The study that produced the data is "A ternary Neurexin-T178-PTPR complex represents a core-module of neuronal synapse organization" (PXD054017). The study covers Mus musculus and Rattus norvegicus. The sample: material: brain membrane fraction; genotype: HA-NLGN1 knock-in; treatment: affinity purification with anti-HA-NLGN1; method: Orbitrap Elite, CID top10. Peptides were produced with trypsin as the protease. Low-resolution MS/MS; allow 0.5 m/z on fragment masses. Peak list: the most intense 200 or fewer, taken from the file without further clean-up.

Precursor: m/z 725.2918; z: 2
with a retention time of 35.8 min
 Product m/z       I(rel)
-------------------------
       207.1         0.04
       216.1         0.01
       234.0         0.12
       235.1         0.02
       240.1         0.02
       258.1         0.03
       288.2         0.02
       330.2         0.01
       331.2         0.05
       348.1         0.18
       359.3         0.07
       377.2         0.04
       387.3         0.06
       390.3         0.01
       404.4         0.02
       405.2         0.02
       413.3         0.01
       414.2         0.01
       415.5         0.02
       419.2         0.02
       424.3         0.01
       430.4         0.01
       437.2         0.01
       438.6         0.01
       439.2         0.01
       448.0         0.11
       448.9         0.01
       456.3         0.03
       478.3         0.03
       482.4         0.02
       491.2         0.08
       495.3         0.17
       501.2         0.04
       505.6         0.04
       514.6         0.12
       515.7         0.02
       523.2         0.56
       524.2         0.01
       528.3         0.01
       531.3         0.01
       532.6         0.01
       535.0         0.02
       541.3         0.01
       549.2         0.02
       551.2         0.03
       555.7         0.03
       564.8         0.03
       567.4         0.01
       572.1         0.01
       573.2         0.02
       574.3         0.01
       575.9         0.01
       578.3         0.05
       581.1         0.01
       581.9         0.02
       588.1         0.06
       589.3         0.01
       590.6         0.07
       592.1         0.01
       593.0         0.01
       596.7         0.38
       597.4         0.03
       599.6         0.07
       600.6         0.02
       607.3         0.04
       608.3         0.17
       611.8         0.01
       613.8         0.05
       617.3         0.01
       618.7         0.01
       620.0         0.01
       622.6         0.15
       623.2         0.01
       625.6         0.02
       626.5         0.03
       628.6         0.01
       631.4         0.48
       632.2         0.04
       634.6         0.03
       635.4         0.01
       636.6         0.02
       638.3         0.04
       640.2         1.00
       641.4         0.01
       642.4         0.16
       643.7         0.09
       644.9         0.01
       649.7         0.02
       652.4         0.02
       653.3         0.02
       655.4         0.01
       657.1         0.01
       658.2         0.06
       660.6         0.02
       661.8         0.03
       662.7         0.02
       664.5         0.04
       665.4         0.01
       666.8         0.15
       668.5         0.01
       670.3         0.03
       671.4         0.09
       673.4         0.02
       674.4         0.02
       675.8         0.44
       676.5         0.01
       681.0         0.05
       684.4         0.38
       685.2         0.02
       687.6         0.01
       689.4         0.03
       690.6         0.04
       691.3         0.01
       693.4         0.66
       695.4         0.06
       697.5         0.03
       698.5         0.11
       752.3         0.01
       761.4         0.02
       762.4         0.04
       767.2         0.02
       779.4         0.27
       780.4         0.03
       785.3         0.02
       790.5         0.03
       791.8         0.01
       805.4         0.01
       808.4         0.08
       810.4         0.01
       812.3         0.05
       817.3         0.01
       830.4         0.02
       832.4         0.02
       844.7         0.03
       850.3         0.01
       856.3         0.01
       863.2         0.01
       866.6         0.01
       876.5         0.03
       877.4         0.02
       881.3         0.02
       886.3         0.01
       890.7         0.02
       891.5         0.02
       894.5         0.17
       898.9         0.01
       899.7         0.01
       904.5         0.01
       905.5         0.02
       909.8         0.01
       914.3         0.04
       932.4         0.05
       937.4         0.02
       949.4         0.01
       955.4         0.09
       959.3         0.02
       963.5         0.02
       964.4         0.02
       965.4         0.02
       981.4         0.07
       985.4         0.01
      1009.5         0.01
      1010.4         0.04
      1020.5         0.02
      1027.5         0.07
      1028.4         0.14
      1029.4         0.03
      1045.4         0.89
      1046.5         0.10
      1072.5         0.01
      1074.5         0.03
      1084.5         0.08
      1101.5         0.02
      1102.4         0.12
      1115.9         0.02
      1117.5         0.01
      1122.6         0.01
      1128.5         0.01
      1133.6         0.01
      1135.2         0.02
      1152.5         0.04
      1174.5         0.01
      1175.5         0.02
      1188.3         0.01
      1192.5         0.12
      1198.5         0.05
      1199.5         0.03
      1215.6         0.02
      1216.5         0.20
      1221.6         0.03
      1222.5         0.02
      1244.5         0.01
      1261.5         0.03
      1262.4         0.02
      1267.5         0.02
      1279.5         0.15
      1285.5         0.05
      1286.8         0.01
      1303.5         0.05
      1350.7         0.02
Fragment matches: y2 (234.0), b3-H2O (240.1), b3 (258.1), y3-NH3 (331.2), y3 (348.1), a4 (377.2), b4-H2O (387.3), y7 2+ (448.0), y4 (495.3), y8 2+ (523.2), y9 2+ (596.7), y10-H2O 2+ (631.4), y10 2+ (640.2), y5 (642.4), y11-H2O 2+ (666.8), b6 (671.4), y11 2+ (675.8), y6-NH3 (762.4), y6 (779.4), b7 (808.4), y7-H2O (876.5), y7 (894.5), b8-H2O (937.4), b8 (955.4), y8-NH3 (1028.4), y8-NH3 13C (1029.4), y8 (1045.4), y8 13C (1046.5), a9 (1074.5), b9-H2O (1084.5), b9 (1102.4), y9-NH3 (1175.5), y9 (1192.5), b10-H2O (1198.5), b10 (1216.5), y10-H2O (1261.5), y10-H2O 13C (1262.4), y10 (1279.5), b11-H2O (1285.5), b11 (1303.5)
Rank 1: VASFC[Trioxidation]DHM[Oxidation]FNSK (0.90)
Formula: C60H88N16O22S2; Calculated monoisotopic mass: 1448.5701 Da; Precursor error: -0.7 ppm; Cleavages seen: 11 of 11; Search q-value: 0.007; Order taken from the database: none